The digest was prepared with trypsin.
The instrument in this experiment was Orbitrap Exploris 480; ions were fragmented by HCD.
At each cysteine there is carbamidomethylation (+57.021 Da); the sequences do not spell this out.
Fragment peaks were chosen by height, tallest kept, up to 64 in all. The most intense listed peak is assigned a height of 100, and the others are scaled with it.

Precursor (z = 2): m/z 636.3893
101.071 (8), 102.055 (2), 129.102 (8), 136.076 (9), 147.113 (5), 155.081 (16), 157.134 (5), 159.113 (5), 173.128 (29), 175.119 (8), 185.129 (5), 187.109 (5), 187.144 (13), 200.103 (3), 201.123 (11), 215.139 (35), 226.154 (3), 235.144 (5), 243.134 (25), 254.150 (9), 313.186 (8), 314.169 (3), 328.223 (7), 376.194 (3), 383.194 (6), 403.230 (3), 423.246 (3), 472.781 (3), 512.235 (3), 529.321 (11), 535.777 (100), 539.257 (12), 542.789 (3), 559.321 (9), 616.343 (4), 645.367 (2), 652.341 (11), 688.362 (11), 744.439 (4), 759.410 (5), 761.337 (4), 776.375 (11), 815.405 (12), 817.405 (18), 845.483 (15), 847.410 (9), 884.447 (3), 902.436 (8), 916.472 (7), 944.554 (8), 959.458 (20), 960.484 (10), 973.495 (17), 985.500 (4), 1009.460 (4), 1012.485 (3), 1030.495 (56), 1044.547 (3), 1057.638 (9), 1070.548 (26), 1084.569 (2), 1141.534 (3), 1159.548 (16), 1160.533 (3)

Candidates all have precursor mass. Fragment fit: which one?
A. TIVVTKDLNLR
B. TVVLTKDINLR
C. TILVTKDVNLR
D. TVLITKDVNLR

Candidate C: TILVTKDVNLR. Totals of matched b and y ions: 4 for A, 2 for B, 11 for C and 6 for D.

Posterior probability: 0.99
Explained peaks: y1 = 175.119; a2 = 187.144; b2 = 215.139; b3 = 328.223; y7^2 = 423.246; y8^2 = 472.781; y9^2 = 529.321; y5 = 616.343; y6 = 744.439; y7 = 845.483; y8 = 944.554; y9 = 1057.638
Looks chimeric with: IEAGSYIYNSR (2+), giving b2 = 243.134; b3 = 314.169; y3 = 376.194; y4 = 539.257; y5 = 652.341; y6 = 815.405; y7 = 902.436; y8 = 959.458; y9 = 1030.495